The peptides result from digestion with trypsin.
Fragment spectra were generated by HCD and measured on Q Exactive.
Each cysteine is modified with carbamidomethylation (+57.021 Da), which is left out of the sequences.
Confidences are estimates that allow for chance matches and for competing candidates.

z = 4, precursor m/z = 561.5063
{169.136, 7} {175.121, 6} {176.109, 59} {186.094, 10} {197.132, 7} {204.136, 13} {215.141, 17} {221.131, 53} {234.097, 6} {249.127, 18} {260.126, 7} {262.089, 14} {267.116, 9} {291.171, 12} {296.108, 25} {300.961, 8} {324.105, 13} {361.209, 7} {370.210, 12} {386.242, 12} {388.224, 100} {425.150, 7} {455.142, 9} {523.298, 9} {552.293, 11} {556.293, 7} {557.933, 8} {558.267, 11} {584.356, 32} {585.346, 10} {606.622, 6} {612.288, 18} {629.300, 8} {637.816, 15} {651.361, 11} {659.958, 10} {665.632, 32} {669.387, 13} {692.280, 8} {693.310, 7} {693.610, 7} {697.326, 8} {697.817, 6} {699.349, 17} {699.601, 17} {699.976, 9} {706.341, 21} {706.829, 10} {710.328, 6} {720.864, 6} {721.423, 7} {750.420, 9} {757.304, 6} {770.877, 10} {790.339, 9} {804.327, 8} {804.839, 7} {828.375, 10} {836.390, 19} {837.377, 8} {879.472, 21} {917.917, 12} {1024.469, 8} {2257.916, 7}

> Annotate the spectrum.
204.14 [y2 +GK] | 291.17 [y3 +S] | 388.22 [y4 +P] | 584.36 [y6 +PV] | 361.21 [y7++ +H] | 879.47 [y9 +GT] | 637.82 [y13++] | 706.34 [y14++ +H] | 770.88 [y15++ +E] | 836.39 [y16++ +M] | 557.93 [y16+++] | 917.92 [y17++ +Y] | 612.29 [y17+++] | 665.63 [y18+++ +C] | 249.13 [b2 +FT] | 370.21 [y4-H2O] | 629.30 [y13-NH3++] | 697.33 [y14-H2O++] | 221.13 [a2] | 169.14 [int(PV-CO)] | 197.13 [int(PV)] | 262.09 [int(TC)] | 296.11 [int(CY-CO)] | 324.11 [int(CY)] | 425.15 [int(TCY)] | 558.27 [y16+++ M+1]

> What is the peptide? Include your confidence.
#1 FTCYMEHSGNHGTHPVPSGK	99%

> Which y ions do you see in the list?
y2, y3, y4, y6, y7, y9, y13, y14, y15, y16, y17 and y18.

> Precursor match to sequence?
The expected m/z is 561.4994, making the error +12.3 ppm.